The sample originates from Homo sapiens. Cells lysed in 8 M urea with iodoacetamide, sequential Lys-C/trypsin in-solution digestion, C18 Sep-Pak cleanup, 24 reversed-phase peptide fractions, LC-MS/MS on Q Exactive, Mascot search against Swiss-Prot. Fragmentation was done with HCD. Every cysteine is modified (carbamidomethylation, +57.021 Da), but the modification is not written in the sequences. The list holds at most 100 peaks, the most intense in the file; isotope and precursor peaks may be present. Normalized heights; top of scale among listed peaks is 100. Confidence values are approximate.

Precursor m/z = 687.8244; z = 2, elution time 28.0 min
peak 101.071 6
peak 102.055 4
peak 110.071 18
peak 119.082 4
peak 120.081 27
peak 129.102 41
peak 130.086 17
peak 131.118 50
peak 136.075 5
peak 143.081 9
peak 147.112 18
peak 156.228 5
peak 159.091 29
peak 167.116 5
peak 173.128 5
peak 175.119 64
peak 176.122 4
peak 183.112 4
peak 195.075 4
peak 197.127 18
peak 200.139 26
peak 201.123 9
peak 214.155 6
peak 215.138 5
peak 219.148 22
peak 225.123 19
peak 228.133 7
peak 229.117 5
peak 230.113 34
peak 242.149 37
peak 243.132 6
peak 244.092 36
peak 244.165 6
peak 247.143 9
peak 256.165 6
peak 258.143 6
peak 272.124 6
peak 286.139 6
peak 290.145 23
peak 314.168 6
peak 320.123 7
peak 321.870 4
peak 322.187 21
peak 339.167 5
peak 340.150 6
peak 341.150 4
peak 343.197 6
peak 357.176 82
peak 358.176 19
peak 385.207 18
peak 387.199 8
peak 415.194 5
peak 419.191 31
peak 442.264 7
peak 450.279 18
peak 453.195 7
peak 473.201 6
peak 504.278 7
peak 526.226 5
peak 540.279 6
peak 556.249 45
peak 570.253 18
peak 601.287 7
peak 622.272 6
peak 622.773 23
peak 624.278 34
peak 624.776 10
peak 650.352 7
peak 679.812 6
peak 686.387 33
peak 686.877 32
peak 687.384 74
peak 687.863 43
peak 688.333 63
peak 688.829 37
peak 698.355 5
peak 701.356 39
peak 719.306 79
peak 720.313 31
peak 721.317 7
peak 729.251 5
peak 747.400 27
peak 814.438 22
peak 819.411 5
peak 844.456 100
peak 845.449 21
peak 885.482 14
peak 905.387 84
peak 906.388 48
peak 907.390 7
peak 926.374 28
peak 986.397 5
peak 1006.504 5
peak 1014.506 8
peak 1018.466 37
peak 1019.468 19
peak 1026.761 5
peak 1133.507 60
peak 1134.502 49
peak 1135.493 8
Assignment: IQDIWYHEDR 0.99
Formula: C62H87N17O19 | Calculated mass: 1373.6364 Da | Intensity explained: 45% | Source protein: Small ribosomal subunit protein mS23 (MRPS23, Q9Y3D9) | Location: 60-69 | Taxon: Homo sapiens | Neutral mass: 1373.634 Da
Ion assignments: 175.119 y1, 290.145 y2, 419.191 y3, 556.249 y4, 719.306 y5, 905.387 y6, 453.195 y6^2+, 1018.466 y7, 1133.507 y8, 242.149 b2, 357.176 b3, 819.411 b6, 622.272 y9-H2O^2+, 622.773 y9-NH3^2+, 225.123 b2-NH3, 339.167 b3-H2O, 340.150 b3-NH3, 214.155 a2, 201.123 int(DI-CO), 229.117 int(DI), 244.092 int(QD), 415.194 int(DIW), 101.071 immonium Q, 102.055 immonium E, 110.071 immonium H, 136.075 immonium Y, 159.091 immonium W, 176.122 y1 iso1, 358.176 b3 iso1, 720.313 y5 iso1, 721.317 y5 iso2, 906.388 y6 iso1, 907.390 y6 iso2, 1019.468 y7 iso1, 1134.502 y8 iso1